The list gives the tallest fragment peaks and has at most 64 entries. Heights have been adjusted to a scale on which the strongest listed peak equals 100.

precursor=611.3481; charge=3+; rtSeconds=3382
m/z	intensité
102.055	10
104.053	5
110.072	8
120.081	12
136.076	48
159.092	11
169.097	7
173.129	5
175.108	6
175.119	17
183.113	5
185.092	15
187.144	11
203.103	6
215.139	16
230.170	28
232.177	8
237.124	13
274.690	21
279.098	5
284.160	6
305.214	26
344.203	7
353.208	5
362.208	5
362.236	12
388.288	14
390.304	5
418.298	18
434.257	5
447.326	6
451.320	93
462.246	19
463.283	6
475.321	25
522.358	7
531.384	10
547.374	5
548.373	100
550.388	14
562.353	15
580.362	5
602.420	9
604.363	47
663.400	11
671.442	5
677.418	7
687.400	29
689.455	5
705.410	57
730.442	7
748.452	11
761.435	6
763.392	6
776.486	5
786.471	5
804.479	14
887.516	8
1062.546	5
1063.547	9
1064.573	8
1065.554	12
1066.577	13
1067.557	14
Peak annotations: {"imm(E)": 102.055, "imm(Y)": 136.076, "TT-CO internal": 175.108, "TT-H2O internal": 185.092, "TT internal": 203.103, "y2^2": 274.690, "YD internal": 279.098, "tag ion": 305.214, "b1": 362.236, "a2": 447.326, "y1": 451.320, "b2": 475.321, "y2": 548.373, "b3": 604.363, "y3": 663.400, "a4": 677.418, "b4-H2O": 687.400, "b4": 705.410, "a5": 776.486, "b5-H2O": 786.471, "b5": 804.479, "b6-H2O": 887.516}
Proposed peptide: (tmtpro)-GIETVTTYDPK(tmtpro), secure
Mods: a TMTpro tag on the N-terminus and a TMTpro tag on K11
Formula: C70[13C]14H136N14[15N]4O26
Precursor mass error: +0.0 ppm
Bonds covered: 8 of 10
Residues whose order the peaks leave open: T6-Y8

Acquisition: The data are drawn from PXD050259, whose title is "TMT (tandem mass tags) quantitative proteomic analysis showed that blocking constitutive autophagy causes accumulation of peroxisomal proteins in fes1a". The sample under study is from Arabidopsis thaliana. The sample: material: seedlings; medium: MS solid medium. The peptides come from proteins digested with trypsin. Acquisition details: instrument Q Exactive HF, fragmentation HCD.